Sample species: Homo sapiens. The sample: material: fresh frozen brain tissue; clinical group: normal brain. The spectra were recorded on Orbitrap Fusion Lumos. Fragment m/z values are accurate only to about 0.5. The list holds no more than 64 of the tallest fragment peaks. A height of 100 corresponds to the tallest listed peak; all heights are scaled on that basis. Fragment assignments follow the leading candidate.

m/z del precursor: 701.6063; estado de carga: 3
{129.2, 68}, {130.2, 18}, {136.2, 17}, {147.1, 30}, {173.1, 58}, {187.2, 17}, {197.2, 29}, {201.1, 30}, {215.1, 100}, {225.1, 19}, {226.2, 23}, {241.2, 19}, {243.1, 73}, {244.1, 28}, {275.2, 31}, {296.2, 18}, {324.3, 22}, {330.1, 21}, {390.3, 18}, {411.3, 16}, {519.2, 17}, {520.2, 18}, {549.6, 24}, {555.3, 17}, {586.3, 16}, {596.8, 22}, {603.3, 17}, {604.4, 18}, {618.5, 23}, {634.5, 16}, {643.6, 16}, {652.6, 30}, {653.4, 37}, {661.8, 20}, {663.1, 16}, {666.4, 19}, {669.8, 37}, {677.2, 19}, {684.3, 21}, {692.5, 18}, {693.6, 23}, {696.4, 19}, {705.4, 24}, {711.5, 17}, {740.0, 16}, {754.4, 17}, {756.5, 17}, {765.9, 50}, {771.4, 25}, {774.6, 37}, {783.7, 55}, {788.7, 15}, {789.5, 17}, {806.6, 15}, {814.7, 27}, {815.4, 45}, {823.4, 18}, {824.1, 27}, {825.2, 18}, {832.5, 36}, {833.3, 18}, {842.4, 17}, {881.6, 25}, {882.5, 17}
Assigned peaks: 147.1 y1 +K | 275.2 y2 +K | 390.3 y3 +D | 705.4 y6 +SEV | 555.3 y10++ | 754.4 y14++ | 243.1 b2 +EL | 129.2 y1-H2O | 661.8 y13-H3PO4++ | 832.5 y16-H3PO4++ | 411.3 b4-H2O | 215.1 a2
Peptide: ELVSS(ph)SS(ph)SGSDSDSEVDKK
Confidence: 15%
Close rivals: ELVSS(ph)SSS(ph)GSDSDSEVDKK, probability 15%; ELVSSS(ph)S(ph)SGSDSDSEVDKK, probability 10%; ELVSSS(ph)SS(ph)GSDSDSEVDKK, probability 10%